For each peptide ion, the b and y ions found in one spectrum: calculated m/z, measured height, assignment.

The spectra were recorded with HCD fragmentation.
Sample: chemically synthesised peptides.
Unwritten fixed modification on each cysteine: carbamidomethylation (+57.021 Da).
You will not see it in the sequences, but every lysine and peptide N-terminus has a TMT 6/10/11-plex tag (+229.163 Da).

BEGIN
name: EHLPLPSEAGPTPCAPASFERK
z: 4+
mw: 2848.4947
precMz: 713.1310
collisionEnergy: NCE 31
Mass|intensity [%]|assignment
248.639|1|b2^2
305.182|11|b3^2
353.708|18|b4^2
359.213|2|b1
376.276|3|y1
410.250|30|b5^2
458.776|4|b6^2
464.582|31|y10^3
496.272|18|b2
498.264|3|y11^3
502.292|5|b7^2
530.615|5|y12^3
532.309|6|y7^2
532.377|1|y2
549.622|4|y13^3
566.814|20|b8^2
567.827|8|y8^2
573.301|1|y14^3
602.332|17|b9^2
609.356|55|b3
616.315|1|y15^3
630.843|17|b10^2
647.842|8|y9^2
677.677|31|y17^3
679.369|3|b11^2
696.369|100|y10^2
706.409|7|b4
729.893|3|b12^2
746.893|12|y11^2
747.723|2|y19^3
785.417|1|y20^3
795.419|67|y12^2
819.493|66|b5
823.930|74|y13^2
825.416|2|b21^3
859.448|36|y14^2
923.970|11|y15^2
967.486|16|y16^2
1003.577|2|b7
1016.012|37|y17^2
1063.610|6|y7
1072.554|2|y18^2
1132.620|5|b8
1134.647|2|y8
1203.657|7|b9
1260.679|10|b10
1391.730|4|y10
END

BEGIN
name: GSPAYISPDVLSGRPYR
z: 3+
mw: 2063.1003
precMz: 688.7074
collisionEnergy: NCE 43
Mass|intensity [%]|assignment
175.119|31|y1
287.192|13|b1
324.682|2|y5^2
338.182|2|y2
374.224|39|b2
424.741|4|y7^2
435.235|21|y3
471.276|2|b3
474.275|35|y8^2
542.314|100|b4
580.315|9|y10^2
591.336|2|y4
623.831|4|y11^2
648.358|4|y5
680.373|2|y12^2
705.377|74|b5
735.390|7|y6
818.461|14|b6
848.474|4|y7
905.493|12|b7
947.542|6|y8
1002.546|3|b8
1117.573|7|b9
1159.622|5|y10
1216.641|2|b10
1246.654|5|y11
END

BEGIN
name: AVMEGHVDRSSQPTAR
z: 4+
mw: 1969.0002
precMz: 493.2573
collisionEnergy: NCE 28
Mass|intensity [%]|assignment
175.119|7|y1
222.632|10|y4^2
246.156|3|y2
301.207|5|b1
347.204|4|y3
400.276|26|b2
408.883|4|b9^3
418.550|45|y11^3
427.723|36|b6^2
437.557|74|y12^3
437.894|64|b10^3
444.257|39|y4
451.744|10|y8^2
466.905|3|b11^3
477.257|9|b7^2
480.571|5|y13^3
509.257|40|y9^2
509.591|29|b12^3
524.251|3|y14^3
531.316|22|b3
534.771|3|b8^2
558.791|100|y10^2
572.315|2|y5
575.624|3|b14^3
627.321|16|y11^2
655.832|22|y12^2
656.337|16|b10^2
659.347|2|y6
660.359|27|b4
699.854|4|b11^2
717.380|29|b5
720.353|11|y13^2
746.379|1|y7
763.883|6|b12^2
785.873|4|y14^2
END

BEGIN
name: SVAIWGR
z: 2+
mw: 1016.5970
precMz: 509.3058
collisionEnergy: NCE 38
Mass|intensity [%]|assignment
175.119|68|y1
232.140|13|y2
317.202|28|b1
416.271|25|b2
418.220|11|y3
487.308|100|b3
531.304|7|y4
600.392|71|b4
602.341|13|y5
701.409|10|y6
786.471|8|b5
843.493|10|b6
END